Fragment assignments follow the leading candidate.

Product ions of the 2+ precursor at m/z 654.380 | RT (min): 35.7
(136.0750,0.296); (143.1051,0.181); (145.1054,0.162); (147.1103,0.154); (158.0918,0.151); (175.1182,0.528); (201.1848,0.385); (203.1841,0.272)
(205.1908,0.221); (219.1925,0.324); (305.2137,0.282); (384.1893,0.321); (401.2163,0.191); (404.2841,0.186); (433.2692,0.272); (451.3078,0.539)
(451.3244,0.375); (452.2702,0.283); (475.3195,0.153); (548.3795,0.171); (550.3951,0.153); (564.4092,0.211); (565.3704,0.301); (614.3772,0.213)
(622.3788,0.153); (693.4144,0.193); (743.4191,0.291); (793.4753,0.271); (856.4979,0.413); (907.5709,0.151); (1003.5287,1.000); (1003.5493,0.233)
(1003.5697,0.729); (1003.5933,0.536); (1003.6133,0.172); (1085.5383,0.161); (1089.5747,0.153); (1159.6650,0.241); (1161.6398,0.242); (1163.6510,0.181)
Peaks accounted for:
m/z 175.1182: y(1)
m/z 401.2163: y(3)
m/z 743.4191: y(6)
m/z 856.4979: y(7)
m/z 565.3704: b(2)
m/z 693.4144: b(3)
m/z 907.5709: b(5)
m/z 158.0918: y(1)-NH3
m/z 384.1893: y(3)-NH3
m/z 305.2137: tag ion
Peptide candidates:
1. [+304.2054]-FLQLTPER: 98%
PTMs: an iTRAQ 8-plex tag on the N-terminus
Elemental formula: C53[13C]7H98N15[15N]O16
Calculated mass: 1306.7552 Da
Bond coverage: 5 of 7
Protein: Superoxide dismutase copper chaperone (CCS, A0ABI8AS91)
Residues whose order the peaks leave open: L4-T5, P6-E7

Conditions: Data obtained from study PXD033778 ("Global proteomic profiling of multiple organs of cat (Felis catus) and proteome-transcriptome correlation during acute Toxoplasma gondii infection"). The sample is from Felis catus. The sample: time: 7 days post-infection. Digestion: trypsin. Acquisition instrument: TripleTOF 5600.